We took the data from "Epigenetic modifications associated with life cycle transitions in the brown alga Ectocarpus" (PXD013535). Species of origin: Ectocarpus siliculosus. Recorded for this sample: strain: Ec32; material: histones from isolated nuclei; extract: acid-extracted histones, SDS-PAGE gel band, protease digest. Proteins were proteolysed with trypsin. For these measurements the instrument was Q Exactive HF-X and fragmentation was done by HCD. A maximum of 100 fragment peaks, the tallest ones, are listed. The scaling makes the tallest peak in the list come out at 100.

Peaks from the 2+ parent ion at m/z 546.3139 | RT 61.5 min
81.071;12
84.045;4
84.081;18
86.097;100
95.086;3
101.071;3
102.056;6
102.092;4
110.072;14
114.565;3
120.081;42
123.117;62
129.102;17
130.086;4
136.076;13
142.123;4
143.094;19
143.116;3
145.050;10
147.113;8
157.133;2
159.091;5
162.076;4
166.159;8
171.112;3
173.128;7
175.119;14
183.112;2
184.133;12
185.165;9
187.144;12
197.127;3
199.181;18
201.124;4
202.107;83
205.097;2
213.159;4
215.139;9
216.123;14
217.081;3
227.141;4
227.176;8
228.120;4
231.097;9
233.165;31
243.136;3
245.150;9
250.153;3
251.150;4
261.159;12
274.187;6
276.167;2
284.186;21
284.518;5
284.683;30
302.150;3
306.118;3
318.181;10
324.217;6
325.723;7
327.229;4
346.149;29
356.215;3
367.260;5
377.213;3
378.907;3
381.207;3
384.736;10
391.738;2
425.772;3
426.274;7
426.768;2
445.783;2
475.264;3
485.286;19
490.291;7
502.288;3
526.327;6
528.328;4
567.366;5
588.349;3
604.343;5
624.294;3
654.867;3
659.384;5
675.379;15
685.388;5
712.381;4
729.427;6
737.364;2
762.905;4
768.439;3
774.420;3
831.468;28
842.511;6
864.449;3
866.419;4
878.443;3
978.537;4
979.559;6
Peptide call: LFGVANLTTR - very high
Modifications: none
Elemental formula: C49H82N14O14
Error: -0.2 ppm
Intensity explained: 27%
Backbone bonds with an ion: 8 of 9
Source protein: Mx2, Mx-like dynamin-related GTPase (Mx2, D8LCF6)
Residues: 306-315
Species: Ectocarpus siliculosus
Residues the ladder does not order: N6-L7
Identified fragments: 86.097 = immonium L/I, 120.081 = immonium F, 175.119 = y1, 233.165 = a2, 261.159 = b2, 276.167 = y2, 318.181 = b3, 377.213 = y3, 604.343 = y5, 675.379 = y6, 831.468 = y8, 978.537 = y9